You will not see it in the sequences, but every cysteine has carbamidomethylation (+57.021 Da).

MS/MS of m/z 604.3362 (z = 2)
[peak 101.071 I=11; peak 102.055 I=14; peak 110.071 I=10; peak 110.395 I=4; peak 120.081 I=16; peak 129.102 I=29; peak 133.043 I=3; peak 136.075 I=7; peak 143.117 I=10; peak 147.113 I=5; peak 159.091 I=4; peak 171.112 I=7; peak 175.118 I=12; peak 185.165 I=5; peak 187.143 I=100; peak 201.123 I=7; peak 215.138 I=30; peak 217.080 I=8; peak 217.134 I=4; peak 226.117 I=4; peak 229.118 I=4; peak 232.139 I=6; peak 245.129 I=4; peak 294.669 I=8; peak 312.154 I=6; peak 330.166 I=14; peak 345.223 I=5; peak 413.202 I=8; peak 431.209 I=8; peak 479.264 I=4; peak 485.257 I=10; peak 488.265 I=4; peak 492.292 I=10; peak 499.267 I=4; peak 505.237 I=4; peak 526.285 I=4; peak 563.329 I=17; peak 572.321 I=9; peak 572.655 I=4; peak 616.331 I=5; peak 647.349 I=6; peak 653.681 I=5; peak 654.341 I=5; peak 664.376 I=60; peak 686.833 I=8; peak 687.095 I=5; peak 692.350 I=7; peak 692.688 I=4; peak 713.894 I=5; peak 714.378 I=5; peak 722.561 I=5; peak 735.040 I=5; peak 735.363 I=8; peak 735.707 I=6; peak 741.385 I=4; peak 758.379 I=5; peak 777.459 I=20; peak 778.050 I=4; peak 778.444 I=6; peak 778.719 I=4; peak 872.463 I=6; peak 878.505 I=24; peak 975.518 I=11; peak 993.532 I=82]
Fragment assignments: 175.118 -> y1 +R, 232.139 -> y2 +G, 345.223 -> y3 +L, 492.292 -> y4 +F, 563.329 -> y5 +A, 664.376 -> y6 +T, 777.459 -> y7 +L, 878.505 -> y8 +T, 993.532 -> y9 +D, 215.138 -> b2 +TL, 330.166 -> b3 +D, 431.209 -> b4 +T, 647.349 -> y6-NH3, 975.518 -> y9-H2O, 488.265 -> y9-H2O++, 312.154 -> b3-H2O, 413.202 -> b4-H2O, 526.285 -> b5-H2O, 187.143 -> a2, 143.117 -> internal LG-CO, 171.112 -> internal LG, 201.123 -> internal LD-CO, 217.080 -> internal DT, 229.118 -> internal LD, 120.081 -> Imm-F
Interpretation: TLDTLTAFLGR
Est. probability: 0.99
Runners-up: none found
PTMs: none | Molecular formula: C54H90N14O17 | Theoretical neutral mass: 1206.6608 Da | Matched intensity: 66% | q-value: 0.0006 | Observed mass: 1206.658 Da | Residues whose order the peaks leave open: T1-L2

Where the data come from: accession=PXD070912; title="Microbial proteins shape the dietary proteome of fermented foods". Metaproteomic survey of 17 fermented foods, each analysed in triplicate, to measure how much microbial protein contributes to the food proteome. This subset holds three tempeh runs. Bead-beating lysis in 5% SDS, S-Trap digestion with trypsin, 1 µg peptides on 75 cm PepMap C18 nanoLC, 140 min gradient, Orbitrap Exploris 480 DDA top-15. The sample: material: tempeh; extract: SDS lysate, S-Trap tryptic peptides. The digesting enzyme was trypsin. Mass spectrometer: Orbitrap Exploris 480. Fragmentation method: HCD.